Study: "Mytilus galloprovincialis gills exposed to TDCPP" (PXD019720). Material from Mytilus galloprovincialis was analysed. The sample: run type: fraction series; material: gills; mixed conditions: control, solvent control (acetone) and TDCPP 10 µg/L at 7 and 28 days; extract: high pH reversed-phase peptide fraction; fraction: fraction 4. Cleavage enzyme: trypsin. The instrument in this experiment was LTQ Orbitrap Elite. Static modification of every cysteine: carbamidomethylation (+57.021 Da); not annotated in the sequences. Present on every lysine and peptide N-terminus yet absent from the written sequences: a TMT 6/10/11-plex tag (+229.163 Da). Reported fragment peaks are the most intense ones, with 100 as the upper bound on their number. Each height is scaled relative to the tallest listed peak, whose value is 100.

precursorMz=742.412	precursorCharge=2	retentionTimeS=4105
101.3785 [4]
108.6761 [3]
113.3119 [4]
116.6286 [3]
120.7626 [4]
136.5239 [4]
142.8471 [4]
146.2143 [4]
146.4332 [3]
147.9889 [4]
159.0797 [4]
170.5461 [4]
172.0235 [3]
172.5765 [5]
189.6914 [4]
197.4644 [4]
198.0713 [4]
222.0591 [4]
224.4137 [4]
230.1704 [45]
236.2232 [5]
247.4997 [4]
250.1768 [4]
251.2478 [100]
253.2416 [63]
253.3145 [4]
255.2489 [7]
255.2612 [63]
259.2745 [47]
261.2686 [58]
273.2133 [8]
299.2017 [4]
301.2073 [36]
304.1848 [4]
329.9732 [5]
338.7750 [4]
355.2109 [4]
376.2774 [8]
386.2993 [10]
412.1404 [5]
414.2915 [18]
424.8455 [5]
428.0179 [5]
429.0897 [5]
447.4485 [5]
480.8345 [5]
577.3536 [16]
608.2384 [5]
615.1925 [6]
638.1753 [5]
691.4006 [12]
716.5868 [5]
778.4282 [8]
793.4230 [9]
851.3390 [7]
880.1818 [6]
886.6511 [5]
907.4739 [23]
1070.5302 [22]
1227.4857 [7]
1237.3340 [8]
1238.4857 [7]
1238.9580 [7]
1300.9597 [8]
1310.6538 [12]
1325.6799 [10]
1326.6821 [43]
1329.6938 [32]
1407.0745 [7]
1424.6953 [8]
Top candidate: AIYNSENSK
Estimated confidence: 99%
Formula: C59[13C]8H108N14[15N]2O21
Calculated monoisotopic mass: 1482.8084 Da
Matched intensity: 24%
Bond coverage: 7 of 8
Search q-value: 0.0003
Source protein: Uncharacterized protein (MGAL_10B007320, A0A8B6BV63)
Location: 241-249
Organism: Mytilus galloprovincialis
Measured neutral mass: 1482.809 Da
Annotated peaks: tag ion (230.1704), a1 (273.2133), b1 (301.2073), y1 (376.2774), a2 (386.2993), b2 (414.2915), b3 (577.3536), b4 (691.4006), b5 (778.4282), y5 (793.4230), b6 (907.4739), y7 (1070.5302)